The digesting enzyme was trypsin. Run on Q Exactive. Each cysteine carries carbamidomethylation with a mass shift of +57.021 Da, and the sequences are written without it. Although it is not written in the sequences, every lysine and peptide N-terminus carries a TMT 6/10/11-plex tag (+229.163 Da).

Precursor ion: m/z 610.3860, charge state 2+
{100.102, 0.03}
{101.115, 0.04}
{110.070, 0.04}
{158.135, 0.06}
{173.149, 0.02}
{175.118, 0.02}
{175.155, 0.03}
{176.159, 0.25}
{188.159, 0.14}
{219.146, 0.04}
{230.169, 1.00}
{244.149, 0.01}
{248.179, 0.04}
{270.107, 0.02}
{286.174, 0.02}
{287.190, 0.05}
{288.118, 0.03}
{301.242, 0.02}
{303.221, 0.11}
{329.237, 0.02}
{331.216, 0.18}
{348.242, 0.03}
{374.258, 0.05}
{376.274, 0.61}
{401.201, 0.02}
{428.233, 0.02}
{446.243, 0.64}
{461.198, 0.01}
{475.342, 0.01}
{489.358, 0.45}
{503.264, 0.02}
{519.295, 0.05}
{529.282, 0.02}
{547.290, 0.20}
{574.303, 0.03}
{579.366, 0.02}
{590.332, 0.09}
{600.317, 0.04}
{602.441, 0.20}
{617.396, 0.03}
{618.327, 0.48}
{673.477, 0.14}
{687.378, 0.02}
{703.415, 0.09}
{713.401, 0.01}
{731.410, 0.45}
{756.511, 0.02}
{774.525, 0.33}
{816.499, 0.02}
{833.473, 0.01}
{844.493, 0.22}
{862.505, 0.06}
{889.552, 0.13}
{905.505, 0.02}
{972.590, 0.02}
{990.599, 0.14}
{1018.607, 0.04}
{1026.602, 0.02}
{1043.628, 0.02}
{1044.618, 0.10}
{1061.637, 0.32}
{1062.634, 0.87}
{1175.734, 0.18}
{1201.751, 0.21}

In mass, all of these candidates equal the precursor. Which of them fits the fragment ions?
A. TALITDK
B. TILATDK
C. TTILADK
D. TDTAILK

Choice D, TDTAILK. b and y ion matches: 4 for A, 4 for B, 4 for C and 12 for D.

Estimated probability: 99%
Annotated peaks: 230.17 tag ion, 446.24 b2, 376.27 y1, 618.33 b4, 731.41 b5, 489.36 y2, 774.53 y5, 844.49 b6, 602.44 y3, 547.29 b3, 331.22 b1, 673.48 y4, 889.55 y6, 303.22 a1, 703.42 a5, 590.33 a4, 519.30 a3, 600.32 b4-H2O, 288.12 internal DTA, 401.20 internal DTAI, 816.50 a6, 270.11 internal DTA-H2O, 428.23 b2-H2O, 286.17 internal TAI, 529.28 b3-H2O, 756.51 y5-H2O, 713.40 b5-H2O